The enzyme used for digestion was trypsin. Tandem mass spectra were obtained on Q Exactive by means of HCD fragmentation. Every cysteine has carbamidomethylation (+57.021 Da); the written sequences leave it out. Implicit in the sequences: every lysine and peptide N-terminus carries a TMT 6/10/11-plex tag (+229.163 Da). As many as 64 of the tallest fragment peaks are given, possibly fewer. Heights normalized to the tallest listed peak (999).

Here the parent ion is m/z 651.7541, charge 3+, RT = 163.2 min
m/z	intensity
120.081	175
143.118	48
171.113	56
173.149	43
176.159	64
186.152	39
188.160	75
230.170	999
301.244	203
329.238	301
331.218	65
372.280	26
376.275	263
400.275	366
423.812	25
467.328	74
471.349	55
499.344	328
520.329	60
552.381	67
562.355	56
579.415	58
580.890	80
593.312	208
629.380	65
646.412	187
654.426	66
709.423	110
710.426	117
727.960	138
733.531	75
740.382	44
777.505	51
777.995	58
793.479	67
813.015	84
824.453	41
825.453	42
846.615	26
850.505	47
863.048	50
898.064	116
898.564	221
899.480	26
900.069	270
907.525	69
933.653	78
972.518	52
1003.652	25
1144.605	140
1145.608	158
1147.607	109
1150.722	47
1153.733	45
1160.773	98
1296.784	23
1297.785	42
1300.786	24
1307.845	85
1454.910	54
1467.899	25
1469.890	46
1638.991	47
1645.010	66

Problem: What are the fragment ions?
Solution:
- imm F, 120.081
- int(AV-CO), 143.118
- int(AV), 171.113
- intact tag, 230.170
- a1, 301.244
- b1, 329.238
- a2, 372.280
- y1, 376.275
- b2, 400.275
- y3^2, 423.812
- y4^2, 467.328
- a3, 471.349
- b3, 499.344
- y6^2, 552.381
- y7^2, 580.890
- b4, 646.412
- y8^2, 654.426
- y9^2, 727.960
- y2, 733.531
- b5, 793.479
- y11^2, 813.015
- y3, 846.615
- b6, 850.505
- b7, 907.525
- y4, 933.653
- y7, 1160.773
- y8, 1307.845
- y9, 1454.910

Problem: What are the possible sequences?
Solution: VAVFFGGLSIKK (high, 99%)

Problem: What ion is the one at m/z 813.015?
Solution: Peak at m/z 813.015, assigned y11^2: the last 11 residues (AVFFGGLSIKK), charge 2+.

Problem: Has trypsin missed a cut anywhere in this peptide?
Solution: 1, located after K11.